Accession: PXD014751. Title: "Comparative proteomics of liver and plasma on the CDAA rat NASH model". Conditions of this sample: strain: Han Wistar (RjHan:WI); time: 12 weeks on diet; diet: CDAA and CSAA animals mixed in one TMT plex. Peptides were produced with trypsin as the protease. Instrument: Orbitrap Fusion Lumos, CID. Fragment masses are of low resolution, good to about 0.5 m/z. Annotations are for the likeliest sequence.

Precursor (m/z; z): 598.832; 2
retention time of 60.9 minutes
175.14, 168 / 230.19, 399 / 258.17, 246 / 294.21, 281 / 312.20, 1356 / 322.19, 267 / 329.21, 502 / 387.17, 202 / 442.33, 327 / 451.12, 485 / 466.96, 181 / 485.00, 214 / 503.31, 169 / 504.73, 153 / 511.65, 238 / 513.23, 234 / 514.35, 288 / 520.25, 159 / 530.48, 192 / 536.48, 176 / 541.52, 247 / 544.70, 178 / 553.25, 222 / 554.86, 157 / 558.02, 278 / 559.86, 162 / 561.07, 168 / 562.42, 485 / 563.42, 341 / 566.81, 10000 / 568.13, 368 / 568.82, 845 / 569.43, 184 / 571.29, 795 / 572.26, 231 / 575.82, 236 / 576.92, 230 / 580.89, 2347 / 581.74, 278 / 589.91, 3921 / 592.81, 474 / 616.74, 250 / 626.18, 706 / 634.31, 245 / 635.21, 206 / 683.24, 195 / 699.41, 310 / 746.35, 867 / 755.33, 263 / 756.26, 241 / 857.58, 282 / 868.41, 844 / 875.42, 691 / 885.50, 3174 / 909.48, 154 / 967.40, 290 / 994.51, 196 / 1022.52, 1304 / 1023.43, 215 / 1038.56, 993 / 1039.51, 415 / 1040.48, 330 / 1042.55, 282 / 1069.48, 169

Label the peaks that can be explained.
y1 175.14
y2-H2O 294.21
y2 312.20
b1 329.21
b2 442.33
b3-H2O 553.25
b3 571.29
b3 M+1 572.26
precursor-H2O++ 589.91
b4 699.41
y6 755.33
y7 868.41
b6 885.50
b7 1022.52
b7 M+1 1023.43

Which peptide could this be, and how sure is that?
#1 (tmt)-VLEQGEHR	high

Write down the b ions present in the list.
b1, b2, b3, b4, b6 and b7.

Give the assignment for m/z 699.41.
Peak m/z 699.41 -> b4: the first 4 residues (VLEQ), charge 1+.